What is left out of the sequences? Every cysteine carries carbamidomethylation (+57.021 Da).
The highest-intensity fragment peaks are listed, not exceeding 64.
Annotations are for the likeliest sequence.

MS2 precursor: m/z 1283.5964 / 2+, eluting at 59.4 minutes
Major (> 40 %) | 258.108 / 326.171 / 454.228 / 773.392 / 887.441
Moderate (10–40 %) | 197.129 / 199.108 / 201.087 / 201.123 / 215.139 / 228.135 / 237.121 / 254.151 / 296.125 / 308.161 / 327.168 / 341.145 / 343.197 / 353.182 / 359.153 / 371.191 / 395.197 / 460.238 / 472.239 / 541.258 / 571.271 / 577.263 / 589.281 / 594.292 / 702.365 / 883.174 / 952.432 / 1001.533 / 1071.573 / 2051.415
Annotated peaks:
| m/z | ion |
|---|---|
| 258.11 | b3 |
| 343.20 | a4 |
| 353.18 | b4-H2O |
| 371.19 | b4 |
| 395.20 | y3 |
| 454.23 | b5-H2O |
| 460.24 | y4-CH4SO |
| 472.24 | b5 |
| 589.28 | y5-CH4SO |
| 702.37 | y6-CH4SO |
| 887.44 | b10 |
| 1071.57 | y10-CH4SO |
Proposed peptides:
1) GAEITISASGADENDALNALEETM(ox)K 0.60

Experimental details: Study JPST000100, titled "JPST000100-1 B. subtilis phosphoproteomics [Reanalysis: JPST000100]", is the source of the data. Organism: Bacillus subtilis. Recorded for this sample: extract: phosphopeptide enrichment. The peptides come from proteins digested with trypsin. Note that the instrument was TripleTOF 5600.